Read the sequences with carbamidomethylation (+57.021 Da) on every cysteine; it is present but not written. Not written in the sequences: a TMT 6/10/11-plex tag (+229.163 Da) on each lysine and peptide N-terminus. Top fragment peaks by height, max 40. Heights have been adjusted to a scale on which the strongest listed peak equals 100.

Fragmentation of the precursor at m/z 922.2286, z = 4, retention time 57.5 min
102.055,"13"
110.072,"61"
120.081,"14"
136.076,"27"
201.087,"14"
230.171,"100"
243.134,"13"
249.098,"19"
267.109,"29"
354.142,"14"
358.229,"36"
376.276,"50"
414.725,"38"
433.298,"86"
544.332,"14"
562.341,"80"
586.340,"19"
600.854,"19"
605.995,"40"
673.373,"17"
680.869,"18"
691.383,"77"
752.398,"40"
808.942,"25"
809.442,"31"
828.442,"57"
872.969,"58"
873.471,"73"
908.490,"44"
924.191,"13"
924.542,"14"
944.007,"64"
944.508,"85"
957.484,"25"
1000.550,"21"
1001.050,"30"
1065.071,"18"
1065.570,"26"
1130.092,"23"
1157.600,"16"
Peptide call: QVEQEKCE[+14.0157]LQAALEEAEASLEHEEGK (0.45); alternatively QVEQEKCE[+14.0157]IQAALEEAEASLEHEEGK (0.45)
The sequence fits with Ile and with Leu.
Measured neutral mass: 3684.885 Da
Fragment annotation for the first candidate:
mz,ion
230.17,whole tag
433.30,y(2)
944.51,b(12)++ 13C
562.34,y(3)
691.38,y(4)
873.47,b(10)++ 13C
944.01,b(12)++
110.07,immonium H
872.97,b(10)++
828.44,y(5)
376.28,y(1)
908.49,b(11)++
752.40,b(8)++
414.73,y(5)++
358.23,b(1)
809.44,b(9)++ 13C
1001.05,b(13)++ 13C
267.11,internal EH
1065.57,b(14)++ 13C
808.94,b(9)++
957.48,y(6)
1000.55,b(13)++
249.10,internal EH-H2O
586.34,b(3)
600.85,b(6)++
680.87,b(7)++
1065.07,b(14)++
673.37,y(4)-H2O
1157.60,y(8)
544.33,y(3)-H2O
201.09,internal EA
243.13,internal LE
102.06,immonium E

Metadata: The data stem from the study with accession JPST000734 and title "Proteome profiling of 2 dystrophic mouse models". Species of origin: Mus musculus. Experimental condition: strain: C57BL/6 background; material: tibialis anterior muscle; health: mixed: healthy and Duchenne muscular dystrophy models; multiplexed genotypes: wild type, mdx, mdx52 (3 mice each); fraction: IEF fraction 37. The peptides come from proteins digested with trypsin. Fragmentation: HCD; instrument: Q Exactive.